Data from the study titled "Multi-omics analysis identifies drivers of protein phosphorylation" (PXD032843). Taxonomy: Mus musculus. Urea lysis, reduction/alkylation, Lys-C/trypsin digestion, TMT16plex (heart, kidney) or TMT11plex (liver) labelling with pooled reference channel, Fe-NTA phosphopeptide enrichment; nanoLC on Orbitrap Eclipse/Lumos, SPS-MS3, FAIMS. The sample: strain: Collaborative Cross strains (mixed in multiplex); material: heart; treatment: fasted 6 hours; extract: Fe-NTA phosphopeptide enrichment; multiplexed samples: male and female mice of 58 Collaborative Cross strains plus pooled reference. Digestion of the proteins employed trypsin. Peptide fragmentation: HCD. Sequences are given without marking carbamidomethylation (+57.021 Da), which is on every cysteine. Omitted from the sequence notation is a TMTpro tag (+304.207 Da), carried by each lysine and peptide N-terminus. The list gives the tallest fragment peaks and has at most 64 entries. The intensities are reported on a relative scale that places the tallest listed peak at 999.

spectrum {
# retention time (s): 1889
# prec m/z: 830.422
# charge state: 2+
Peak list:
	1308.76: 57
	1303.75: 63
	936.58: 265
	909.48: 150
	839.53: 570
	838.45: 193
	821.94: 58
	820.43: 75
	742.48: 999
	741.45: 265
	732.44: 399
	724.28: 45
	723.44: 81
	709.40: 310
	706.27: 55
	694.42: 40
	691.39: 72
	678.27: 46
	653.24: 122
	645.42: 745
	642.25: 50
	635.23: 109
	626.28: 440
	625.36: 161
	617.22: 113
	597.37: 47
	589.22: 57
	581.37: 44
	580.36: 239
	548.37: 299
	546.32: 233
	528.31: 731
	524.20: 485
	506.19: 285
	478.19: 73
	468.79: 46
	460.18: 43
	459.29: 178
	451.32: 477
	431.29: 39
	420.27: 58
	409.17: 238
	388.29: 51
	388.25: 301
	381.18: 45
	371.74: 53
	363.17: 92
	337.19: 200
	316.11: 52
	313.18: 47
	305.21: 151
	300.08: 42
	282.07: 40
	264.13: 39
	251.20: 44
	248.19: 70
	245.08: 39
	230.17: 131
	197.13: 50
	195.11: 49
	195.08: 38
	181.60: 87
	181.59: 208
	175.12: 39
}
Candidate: T(ph)AS(ph)PPPPPK
Reliability: high, 99%
Modifications: phosphorylation on T1 and phosphorylation on S3; Calculated mass: 1658.8331 Da; Matched intensity: 39%; Species: Mus musculus; Measured neutral mass: 1658.829 Da
Identified fragments:
305.21,intact tag
371.74,y(4)++
420.27,y(5)++
451.32,y(1)
459.29,b(2)-H3PO4
468.79,y(6)++
548.37,y(2)
626.28,b(3)-H3PO4
645.42,y(3)
742.48,y(4)
839.53,y(5)
936.58,y(6)